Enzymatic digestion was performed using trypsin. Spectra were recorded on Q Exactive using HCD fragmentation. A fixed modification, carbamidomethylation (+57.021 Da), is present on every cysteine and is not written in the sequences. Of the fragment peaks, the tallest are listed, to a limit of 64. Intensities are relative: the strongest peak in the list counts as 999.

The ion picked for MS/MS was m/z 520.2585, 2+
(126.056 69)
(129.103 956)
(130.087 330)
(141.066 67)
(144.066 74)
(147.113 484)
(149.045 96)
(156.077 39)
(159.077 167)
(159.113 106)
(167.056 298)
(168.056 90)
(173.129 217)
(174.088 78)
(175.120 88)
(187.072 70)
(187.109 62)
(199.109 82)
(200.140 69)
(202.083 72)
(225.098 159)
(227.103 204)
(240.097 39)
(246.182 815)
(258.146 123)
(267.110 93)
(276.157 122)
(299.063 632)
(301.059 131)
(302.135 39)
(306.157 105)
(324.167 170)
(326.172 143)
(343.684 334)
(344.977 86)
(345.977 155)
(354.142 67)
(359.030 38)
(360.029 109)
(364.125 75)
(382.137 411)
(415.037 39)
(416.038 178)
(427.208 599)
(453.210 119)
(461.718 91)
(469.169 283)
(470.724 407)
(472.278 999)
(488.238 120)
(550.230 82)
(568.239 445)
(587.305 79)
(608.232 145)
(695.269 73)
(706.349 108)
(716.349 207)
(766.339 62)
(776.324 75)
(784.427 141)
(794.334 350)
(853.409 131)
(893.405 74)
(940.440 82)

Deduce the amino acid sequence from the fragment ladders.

Taking the precursor at m/z 520.2585 with its charge of 2+, we get a neutral mass of 1038.502 Da.

For the y series, read from the C-terminus and start from water plus a proton (19.018):
y1 147.113: +128.095 = K
y2 246.182: +99.069 = V
y4 472.278: +226.096 = a gap that fits E + P (order open)
y5 587.305: +115.027 = D
y6 716.349: +129.044 = E
y7 853.409: +137.060 = H
y8 940.440: +87.031 = S
Subtracting the last y ion from MH+: 99.07 = V

Take a proton (1.007) as the start and read the b series from the N-terminus:
b2 187.109: +186.102 = a gap that fits S + V (order open)
b3 324.167: +137.058 = H
b4 453.210: +129.043 = E
b5 568.239: +115.029 = D
b7 794.334: +226.095 = a gap that fits E + P (order open)
b8 893.405: +99.071 = V
MH+ less water exceeds the last b ion by 128.09, corresponding to K

Putting the steps together: VSHED[226.095 Da]VK. This is not a full sequence.

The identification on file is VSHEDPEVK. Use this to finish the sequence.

PE weighs 226.095, for the gap of 226.095.
Peptide mass: 1038.498 Da (calculated).

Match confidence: confident, 99%
Explained peaks: y1-H2O 129.103; y1-NH3 130.087; y1 147.113; a2 159.113; b2 187.109; int. PE-CO 199.109; int. SH 225.098; int. PE 227.103; y2 246.182; int. HE 267.110; b3-H2O 306.157; b3 324.167; int. PEV 326.172; int. SHE 354.142; int. HED-H2O 364.125; int. HED 382.137; y7++ 427.208; b4 453.210; y8-H2O++ 461.718; int. SHED 469.169; y8++ 470.724; y4 472.278; b5-H2O 550.230; b5 568.239; y5 587.305; y6 716.349; a7 766.339; b7-H2O 776.324; b7 794.334; y7 853.409; b8 893.405; y8 940.440